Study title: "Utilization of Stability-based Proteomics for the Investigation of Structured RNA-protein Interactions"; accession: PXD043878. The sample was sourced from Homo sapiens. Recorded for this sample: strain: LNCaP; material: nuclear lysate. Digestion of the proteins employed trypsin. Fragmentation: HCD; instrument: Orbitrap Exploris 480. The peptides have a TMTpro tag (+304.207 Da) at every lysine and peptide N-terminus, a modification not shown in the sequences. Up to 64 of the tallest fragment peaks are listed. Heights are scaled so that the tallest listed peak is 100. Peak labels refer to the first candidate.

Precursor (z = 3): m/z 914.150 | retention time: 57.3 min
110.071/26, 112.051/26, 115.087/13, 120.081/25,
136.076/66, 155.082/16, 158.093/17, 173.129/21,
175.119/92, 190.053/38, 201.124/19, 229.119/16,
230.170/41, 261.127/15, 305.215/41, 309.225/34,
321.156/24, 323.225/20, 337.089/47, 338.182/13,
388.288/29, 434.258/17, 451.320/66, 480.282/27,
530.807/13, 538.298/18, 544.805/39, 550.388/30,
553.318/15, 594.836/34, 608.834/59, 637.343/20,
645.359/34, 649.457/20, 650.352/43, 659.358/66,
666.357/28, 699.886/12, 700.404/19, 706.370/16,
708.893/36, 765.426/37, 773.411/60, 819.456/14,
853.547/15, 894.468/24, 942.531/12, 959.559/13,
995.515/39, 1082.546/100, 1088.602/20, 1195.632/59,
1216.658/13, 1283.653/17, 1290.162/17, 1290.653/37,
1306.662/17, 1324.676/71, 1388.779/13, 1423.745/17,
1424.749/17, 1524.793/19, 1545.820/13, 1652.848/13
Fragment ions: 175.119 y1 +R, 338.182 y2 +Y, 538.298 y4 +SL, 666.357 y5 +Q, 765.426 y6 +V, 894.468 y7 +E, 995.515 y8 +T, 1082.546 y9 +S, 1195.632 y10 +L, 1324.676 y11 +E, 1423.745 y12 +V, 1524.793 y13 +T, 1652.848 y14 +Q, 959.559 b5, 480.282 b5^2+, 1088.602 b6 +E, 544.805 b6^2+, 1216.658 b7 +Q, 608.834 b7^2+, 659.358 b8^2+ +T, 708.893 b9^2+ +V, 1545.820 b10 +E, 773.411 b10^2+, 158.093 y1-NH3, 321.156 y2-NH3, 1306.662 y11-H2O, 700.404 b3-NH3, 942.531 b5-NH3, 650.352 b8-H2O^2+, 699.886 b9-H2O^2+, 173.129 int. TV-CO, 201.124 int. TV, 229.119 int. VE, 136.076 immonium Y, 305.215 tag ion, 1424.749 y12 iso1
Peptide: RQQLEEQTVELSTEVQSLYR, 0.99
Explained intensity: 63%
Bond coverage: 14 of 19